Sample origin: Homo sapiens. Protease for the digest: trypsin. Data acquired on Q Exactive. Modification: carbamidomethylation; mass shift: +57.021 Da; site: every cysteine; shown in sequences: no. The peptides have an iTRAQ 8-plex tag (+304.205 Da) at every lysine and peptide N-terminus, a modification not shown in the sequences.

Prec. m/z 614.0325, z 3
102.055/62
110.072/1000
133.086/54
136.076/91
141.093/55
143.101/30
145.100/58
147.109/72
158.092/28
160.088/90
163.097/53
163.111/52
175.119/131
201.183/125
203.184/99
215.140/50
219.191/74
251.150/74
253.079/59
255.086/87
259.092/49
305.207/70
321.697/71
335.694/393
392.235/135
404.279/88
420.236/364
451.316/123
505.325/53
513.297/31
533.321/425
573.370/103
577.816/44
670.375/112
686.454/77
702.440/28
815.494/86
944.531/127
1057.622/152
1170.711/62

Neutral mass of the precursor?
Multiplying (m/z − 1.00728) by 3 gives a neutral mass of 1839.076 Da.

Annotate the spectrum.
110.072: imm(H) | 533.321: b(2) | 335.694: b(3)(2+) | 420.236: b(1) | 1057.622: y(9) | 392.235: b(4)(2+) | 175.119: y(1) | 944.531: y(8) | 670.375: b(3) | 573.370: y(5) | 815.494: y(7) | 686.454: y(6) | 251.150: LH internal | 1170.711: y(10) | 102.055: imm(E) | 505.325: a(2) | 215.140: LT internal | 259.092: EE internal | 577.816: b(7)(2+) | 513.297: b(6)(2+) | 158.092: y(1)-17

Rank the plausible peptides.
- DLHLLEEIALTLR, probability 0.99

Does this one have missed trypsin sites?
No.